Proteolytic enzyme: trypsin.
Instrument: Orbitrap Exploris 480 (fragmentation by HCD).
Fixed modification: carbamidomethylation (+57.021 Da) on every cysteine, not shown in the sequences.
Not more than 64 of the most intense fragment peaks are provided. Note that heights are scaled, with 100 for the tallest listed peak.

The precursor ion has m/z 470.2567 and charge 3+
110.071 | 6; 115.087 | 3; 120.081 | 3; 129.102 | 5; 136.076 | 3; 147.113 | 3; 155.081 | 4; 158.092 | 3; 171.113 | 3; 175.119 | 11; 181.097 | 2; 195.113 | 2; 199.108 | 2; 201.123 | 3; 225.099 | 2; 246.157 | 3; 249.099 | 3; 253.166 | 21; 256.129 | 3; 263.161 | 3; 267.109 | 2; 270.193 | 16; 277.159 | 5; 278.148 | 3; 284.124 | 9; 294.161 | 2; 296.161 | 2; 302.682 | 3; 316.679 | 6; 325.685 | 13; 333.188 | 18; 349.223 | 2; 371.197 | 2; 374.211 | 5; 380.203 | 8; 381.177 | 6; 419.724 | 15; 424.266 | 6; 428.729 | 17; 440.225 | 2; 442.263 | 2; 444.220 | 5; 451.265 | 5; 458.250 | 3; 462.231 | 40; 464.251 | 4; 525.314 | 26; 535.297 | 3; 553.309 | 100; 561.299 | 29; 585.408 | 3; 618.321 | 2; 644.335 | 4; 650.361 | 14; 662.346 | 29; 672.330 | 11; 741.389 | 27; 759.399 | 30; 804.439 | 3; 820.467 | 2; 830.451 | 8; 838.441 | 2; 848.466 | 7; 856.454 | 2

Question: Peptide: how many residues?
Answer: It contains 13 residues.

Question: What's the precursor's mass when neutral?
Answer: 1407.748 Da = 3 × (m/z − 1.00728).

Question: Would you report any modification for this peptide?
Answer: Negative.

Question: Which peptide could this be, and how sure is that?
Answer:
- LRPGEPPTVESAR	very high

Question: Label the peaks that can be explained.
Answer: y1 175.119, y2 246.157, y3 333.188, y4 462.231, y5 561.299, y6 662.346, y7 759.399, y7++ 380.203, y8 856.454, y8++ 428.729, b2 270.193, b4 424.266, b5 553.309, b5++ 277.159, b6 650.361, b6++ 325.685, b7++ 374.211, b8 848.466, y1-NH3 158.092, y4-H2O 444.220, y6-H2O 644.335, y7-H2O 741.389, y7-H2O++ 371.197, y8-H2O 838.441, y8-H2O++ 419.724, b2-NH3 253.166, b5-H2O 535.297, b6-H2O++ 316.679, b8-H2O 830.451, a5 525.314, a8 820.467, prec-H2O+++ 464.251, internal-PG 155.081, internal-PT-CO 171.113, internal-PT-H2O 181.097, internal-PP 195.113, internal-PT 199.108, internal-TV 201.123, internal-PPT-H2O 278.148, internal-PGE 284.124, internal-PPT 296.161, internal-PGEP 381.177, internal-RPGE 440.225